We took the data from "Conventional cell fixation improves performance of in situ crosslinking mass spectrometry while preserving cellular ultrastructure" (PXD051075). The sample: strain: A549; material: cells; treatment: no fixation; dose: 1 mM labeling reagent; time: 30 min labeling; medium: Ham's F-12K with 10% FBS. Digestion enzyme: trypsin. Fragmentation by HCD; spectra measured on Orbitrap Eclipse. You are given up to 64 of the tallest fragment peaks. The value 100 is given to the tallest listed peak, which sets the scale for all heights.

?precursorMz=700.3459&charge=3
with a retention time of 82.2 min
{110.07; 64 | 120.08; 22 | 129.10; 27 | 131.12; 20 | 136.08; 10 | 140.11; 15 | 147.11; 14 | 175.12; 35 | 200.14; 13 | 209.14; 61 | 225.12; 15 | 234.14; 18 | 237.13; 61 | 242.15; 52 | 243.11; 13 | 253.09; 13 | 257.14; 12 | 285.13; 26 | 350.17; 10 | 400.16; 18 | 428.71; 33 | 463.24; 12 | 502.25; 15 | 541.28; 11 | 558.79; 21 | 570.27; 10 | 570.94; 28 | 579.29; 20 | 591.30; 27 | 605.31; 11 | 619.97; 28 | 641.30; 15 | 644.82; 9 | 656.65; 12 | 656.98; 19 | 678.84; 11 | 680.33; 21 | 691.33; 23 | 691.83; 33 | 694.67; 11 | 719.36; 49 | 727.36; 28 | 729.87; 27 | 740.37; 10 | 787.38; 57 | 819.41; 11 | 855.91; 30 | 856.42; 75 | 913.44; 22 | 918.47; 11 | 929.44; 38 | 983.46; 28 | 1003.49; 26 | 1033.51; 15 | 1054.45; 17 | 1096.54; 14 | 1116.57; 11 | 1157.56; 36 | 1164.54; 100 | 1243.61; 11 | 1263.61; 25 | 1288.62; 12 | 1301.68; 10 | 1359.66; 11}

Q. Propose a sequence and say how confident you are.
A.
- LQFHDVAGDIFHQQC[+57.0215]KR (0.99)

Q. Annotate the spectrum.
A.
175.12 y1
463.24 y3
591.30 y4
719.36 y5
856.42 y6
428.71 y6 2+
1003.49 y7
502.25 y7 2+
1116.57 y8
558.79 y8 2+
1288.62 y10
644.82 y10 2+
1359.66 y11
680.33 y11 2+
729.87 y12 2+
787.38 y13 2+
855.91 y14 2+
570.94 y14 3+
929.44 y15 2+
619.97 y15 3+
242.15 b2
641.30 b5
740.37 b6
983.46 b9
1096.54 b10
1243.61 b11
225.12 b2-NH3
694.67 precursor-NH3 3+
253.09 internal-HD
257.14 internal-FH-CO
285.13 internal-FH
400.16 internal-FHD
110.07 Imm-H
120.08 Imm-F
Apparently also in the isolation window: HVMDVVDEELSK/2 at m/z 700.84, with y1 147.11, y2 234.14, b2 237.13, y5 605.31, y7 819.41, y8 918.47, y9 1033.51, b9 1054.45, y10 1164.54, y11 1263.61